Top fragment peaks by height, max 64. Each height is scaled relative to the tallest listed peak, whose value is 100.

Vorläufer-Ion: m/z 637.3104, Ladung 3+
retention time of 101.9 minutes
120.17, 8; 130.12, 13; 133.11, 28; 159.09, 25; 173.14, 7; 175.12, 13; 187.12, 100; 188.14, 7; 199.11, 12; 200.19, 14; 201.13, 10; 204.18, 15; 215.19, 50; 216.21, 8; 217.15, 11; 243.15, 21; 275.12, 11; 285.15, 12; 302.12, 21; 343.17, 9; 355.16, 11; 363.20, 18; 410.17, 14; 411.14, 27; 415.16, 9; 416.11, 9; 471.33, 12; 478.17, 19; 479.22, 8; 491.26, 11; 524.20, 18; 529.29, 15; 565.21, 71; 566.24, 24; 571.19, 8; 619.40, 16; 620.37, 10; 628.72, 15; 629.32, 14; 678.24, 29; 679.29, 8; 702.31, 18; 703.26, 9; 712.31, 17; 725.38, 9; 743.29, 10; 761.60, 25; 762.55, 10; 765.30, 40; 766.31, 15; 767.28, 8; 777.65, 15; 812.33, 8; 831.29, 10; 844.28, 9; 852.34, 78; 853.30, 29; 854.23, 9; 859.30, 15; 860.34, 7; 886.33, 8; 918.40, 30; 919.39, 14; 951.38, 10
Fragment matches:
159.09: imm W
175.12: y1
187.12: a2
215.19: b2
302.12: b3
363.20: y3
471.33: b9-H2O^2
478.17: y4
479.22: y4 isotope
529.29: a6
565.21: y5
566.24: y5 isotope
678.24: y6
679.29: y6 isotope
743.29: b7
761.60: y14^2
765.30: y7
766.31: y7 isotope
812.33: b8-H2O
852.34: y8
853.30: y8 isotope
951.38: y9
Proposed peptides:
1. TISSPAWSEVSSLSDSTR 99%
Modified residues: none | Calculated monoisotopic mass: 1908.9065 Da | Matched intensity: 54% | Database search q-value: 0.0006 | Residues the ladder does not order: T1-I2, P5-W7, S8-E9, S16-T17

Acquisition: Digestion was done with trypsin. Fragmentation technique: HCD. Low-resolution MS/MS; allow 0.5 m/z on fragment masses.